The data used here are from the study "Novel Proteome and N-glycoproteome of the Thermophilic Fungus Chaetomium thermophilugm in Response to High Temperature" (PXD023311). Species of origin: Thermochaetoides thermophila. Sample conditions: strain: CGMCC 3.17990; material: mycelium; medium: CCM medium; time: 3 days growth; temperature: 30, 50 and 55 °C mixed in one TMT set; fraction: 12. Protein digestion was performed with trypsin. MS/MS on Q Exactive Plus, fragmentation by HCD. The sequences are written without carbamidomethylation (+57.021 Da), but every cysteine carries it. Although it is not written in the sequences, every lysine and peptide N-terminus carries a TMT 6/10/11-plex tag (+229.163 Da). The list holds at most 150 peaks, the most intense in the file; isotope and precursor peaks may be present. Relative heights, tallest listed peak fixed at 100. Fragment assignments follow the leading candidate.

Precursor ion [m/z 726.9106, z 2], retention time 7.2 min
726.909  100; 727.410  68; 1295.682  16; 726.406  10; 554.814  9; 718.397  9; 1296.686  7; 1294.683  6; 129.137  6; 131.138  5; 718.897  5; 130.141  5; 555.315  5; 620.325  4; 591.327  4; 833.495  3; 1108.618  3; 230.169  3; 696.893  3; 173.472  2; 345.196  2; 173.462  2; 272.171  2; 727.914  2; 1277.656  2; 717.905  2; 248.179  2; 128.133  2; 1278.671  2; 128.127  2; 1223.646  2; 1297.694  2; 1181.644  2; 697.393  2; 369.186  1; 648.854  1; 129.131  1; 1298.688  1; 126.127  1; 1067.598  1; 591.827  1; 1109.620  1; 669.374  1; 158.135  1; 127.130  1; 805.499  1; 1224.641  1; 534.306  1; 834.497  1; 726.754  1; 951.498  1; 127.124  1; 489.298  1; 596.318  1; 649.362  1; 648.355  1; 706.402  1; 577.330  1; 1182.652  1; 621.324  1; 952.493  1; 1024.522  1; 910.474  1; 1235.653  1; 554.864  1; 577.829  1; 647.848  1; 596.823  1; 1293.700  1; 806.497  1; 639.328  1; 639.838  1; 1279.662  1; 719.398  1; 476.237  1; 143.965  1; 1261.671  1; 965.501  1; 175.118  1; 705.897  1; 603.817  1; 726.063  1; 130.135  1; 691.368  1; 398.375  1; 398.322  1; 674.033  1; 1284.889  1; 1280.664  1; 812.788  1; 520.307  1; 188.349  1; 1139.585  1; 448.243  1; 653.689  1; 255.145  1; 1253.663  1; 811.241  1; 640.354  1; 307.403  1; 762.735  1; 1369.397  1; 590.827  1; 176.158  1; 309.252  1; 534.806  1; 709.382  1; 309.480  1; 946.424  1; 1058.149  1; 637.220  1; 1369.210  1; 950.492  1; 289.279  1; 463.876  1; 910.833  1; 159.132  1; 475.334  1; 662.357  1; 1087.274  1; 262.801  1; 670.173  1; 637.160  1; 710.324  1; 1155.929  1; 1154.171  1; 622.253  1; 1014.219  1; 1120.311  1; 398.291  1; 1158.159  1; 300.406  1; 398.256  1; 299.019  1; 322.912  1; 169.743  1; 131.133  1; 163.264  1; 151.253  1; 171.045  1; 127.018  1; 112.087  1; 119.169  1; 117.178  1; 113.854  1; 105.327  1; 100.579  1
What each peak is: imm. R-17 (112.087); reporter (126.127); reporter (127.124); reporter (127.130); reporter (128.127); reporter (128.133); reporter (129.131); reporter (129.137); reporter (130.135); reporter (130.141); reporter (131.133); reporter (131.138); y1 (175.118); intact tag (230.169); y2-17 (255.145); y2 (272.171); b1 (345.196); y3-17 (369.186); a2 (448.243); b2 (476.237); y6^2 (489.298); b5^2 (534.306); b5^2+i (534.806); y7^2 (554.814); y7^2+i (555.315); b6^2 (591.327); b6^2+i (591.827); y5 (620.325); y5+i (621.324); precursor-18^2 (717.905); precursor-17^2 (718.397); precursor-17^2+i (718.897); precursor-17^2+2i (719.398); precursor^2 (726.909); precursor^2+i (727.410); precursor^2+2i (727.914); a3 (805.499); a3+i (806.497); b3 (833.495); b3+i (834.497); b5 (1067.598); y7 (1108.618); y7+i (1109.620); b6 (1181.644); b6+i (1182.652); b7-17 (1261.671)
Possible identities:
1) DMKPHNPR | 95%
Mods: only the fixed ones
Elemental formula: C57[13C]8H107N17[15N]2O16S
Theoretical neutral mass: 1451.8073 Da
Error: -0.4 ppm
Matched intensity: 72%
Bonds covered: 6 of 7
Protein match: cyclin-dependent kinase (CTHT_0036610, G0S7K2)
Precursor neutral mass: 1451.807 Da